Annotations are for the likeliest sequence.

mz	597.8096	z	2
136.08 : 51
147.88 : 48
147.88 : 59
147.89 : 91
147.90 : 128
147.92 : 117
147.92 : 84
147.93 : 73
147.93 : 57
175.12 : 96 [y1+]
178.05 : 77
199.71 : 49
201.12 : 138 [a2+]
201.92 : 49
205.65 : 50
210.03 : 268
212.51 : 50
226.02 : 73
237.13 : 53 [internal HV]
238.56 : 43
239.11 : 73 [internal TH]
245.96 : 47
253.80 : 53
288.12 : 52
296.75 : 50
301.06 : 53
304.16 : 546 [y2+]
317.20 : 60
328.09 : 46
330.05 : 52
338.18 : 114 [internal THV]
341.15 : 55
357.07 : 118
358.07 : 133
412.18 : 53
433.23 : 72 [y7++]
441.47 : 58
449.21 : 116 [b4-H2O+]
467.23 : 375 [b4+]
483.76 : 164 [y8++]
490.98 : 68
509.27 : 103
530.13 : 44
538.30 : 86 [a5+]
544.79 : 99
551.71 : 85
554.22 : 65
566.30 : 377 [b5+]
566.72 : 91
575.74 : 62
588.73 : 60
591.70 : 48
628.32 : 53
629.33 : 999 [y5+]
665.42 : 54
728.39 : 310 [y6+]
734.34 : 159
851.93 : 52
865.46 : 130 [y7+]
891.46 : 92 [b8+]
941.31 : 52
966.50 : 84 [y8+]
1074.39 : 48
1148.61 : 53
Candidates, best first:
- DITHVPLDER 65%
- DITHVPIDER 35%
Mass alone cannot separate the I and L versions.
Observed mass: 1193.605 Da

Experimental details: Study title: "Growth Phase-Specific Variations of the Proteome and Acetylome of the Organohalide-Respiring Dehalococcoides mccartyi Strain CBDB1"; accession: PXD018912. The sample under study is from Dehalococcoides mccartyi CBDB1. Protease used: trypsin.